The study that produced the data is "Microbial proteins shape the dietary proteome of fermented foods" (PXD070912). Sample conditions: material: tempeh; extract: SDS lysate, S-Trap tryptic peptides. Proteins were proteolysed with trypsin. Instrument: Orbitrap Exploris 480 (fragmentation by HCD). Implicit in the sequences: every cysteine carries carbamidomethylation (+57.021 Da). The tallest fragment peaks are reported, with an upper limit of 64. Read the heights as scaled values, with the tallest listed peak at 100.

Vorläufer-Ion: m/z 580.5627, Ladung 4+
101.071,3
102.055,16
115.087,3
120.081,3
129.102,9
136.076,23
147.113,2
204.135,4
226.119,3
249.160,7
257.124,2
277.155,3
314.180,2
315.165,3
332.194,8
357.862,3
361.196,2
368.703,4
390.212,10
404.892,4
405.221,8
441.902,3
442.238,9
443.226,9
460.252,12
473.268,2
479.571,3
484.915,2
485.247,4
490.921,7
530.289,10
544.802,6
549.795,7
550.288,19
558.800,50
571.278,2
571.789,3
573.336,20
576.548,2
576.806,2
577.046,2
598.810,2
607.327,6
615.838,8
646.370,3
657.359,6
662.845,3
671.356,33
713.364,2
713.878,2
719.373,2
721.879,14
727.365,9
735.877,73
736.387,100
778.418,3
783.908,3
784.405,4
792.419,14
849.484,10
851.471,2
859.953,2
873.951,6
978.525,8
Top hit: ALRRPSYTNGPQEIYIQQGK
ID confidence: 99%
Modifications: none
Precursor mass error: +3.7 ppm
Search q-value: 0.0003
Measured neutral mass: 2318.222 Da
Peptide ends: one end was not made by the enzyme
Peak assignments:
147.113 → y1 +K
204.135 → y2 +G
332.194 → y3 +Q
460.252 → y4 +Q
573.336 → y5 +I
368.703 → y6^2 +Y
849.484 → y7 +I
978.525 → y8 +E
473.268 → b8^2
530.289 → b9^2 +N
558.800 → b10^2 +G
607.327 → b11^2 +P
405.221 → b11^3
671.356 → b12^2 +Q
735.877 → b13^2 +E
490.921 → b13^3
792.419 → b14^2 +I
873.951 → b15^2 +Y
129.102 → y1-18
314.180 → y3-18
315.165 → y3-17
442.238 → y4-18
443.226 → y4-17
719.373 → y6-17
549.795 → b10-18^2
550.288 → b10-17^2
598.810 → b11-17^2
662.845 → b12-17^2
727.365 → b13-17^2
783.908 → b14-17^2
226.119 → PQ internal
249.160 → IY-28 internal
257.124 → QQ internal
277.155 → IY internal
101.071 → imm Q
102.055 → imm E
136.076 → imm Y
784.405 → b14-17^2 M+1